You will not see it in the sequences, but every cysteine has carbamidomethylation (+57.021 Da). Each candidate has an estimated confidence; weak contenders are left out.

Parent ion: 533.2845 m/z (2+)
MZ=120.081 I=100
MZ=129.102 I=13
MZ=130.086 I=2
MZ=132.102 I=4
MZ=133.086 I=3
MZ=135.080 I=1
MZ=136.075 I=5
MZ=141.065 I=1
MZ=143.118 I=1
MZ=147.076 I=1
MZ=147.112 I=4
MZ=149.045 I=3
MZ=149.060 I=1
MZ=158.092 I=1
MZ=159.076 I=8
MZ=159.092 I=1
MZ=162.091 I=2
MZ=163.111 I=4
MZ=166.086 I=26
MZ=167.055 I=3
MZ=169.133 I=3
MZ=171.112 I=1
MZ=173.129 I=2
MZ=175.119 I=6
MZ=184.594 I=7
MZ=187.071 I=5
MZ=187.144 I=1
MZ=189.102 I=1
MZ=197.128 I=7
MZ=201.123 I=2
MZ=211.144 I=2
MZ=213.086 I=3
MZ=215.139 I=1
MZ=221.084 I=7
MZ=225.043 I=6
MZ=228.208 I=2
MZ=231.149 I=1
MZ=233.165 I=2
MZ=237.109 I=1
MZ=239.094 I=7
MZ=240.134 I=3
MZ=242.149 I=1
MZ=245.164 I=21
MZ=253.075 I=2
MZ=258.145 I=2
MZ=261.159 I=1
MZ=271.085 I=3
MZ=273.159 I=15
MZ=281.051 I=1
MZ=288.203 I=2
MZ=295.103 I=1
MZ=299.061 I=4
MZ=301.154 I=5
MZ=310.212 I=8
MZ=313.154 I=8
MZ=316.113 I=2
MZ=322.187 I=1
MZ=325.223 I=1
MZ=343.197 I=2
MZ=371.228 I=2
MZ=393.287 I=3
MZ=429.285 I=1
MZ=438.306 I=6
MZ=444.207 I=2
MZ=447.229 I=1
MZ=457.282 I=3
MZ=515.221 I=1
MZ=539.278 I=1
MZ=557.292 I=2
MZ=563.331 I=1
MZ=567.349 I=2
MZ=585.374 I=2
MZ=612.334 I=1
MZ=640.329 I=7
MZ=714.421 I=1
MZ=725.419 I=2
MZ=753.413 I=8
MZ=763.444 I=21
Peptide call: DAEKPVLFF, secure
PTMs: none | Monoisotopic mass: 1064.5542 Da | Matched intensity: 51% | Bond coverage: 6 of 8 | From protein: Deoxycytidine kinase (DCK, P27707)
Assignments: 166.086 [y1+]; 313.154 [y2+]; 187.071 [b2+]; 316.113 [b3+]; 444.207 [b4+]; 640.329 [b6+]; 753.413 [b7+]; 159.076 [a2+]; 612.334 [a6+]; 725.419 [a7+]; 169.133 [PV-CO internal]; 197.128 [PV internal]; 233.165 [LF-CO internal]; 240.134 [EK-H2O internal]; 258.145 [EK internal]; 261.159 [LF internal]; 310.212 [PVL internal]; 325.223 [KPV internal]; 438.306 [KPVL internal]; 457.282 [PVLF internal]; 120.081 [imm(F)]

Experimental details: Species: Homo sapiens. The study asks how acute myeloid leukemia cells become resistant to venetoclax and gilteritinib, with RAS pathway stimulation as the suspected cause. Kinome profiling by multiplexed kinase inhibitor bead enrichment compared MOLM-14 cells with wild type or G12C-mutant NRAS, either treatment-naive or venetoclax resistant. Experimental condition: strain: MOLM-14; material: cells; genotype: NRAS G12C; extract: multiplexed kinase inhibitor bead enrichment. The peptides result from digestion with trypsin. Spectra from Q Exactive HF, fragmentation method HCD.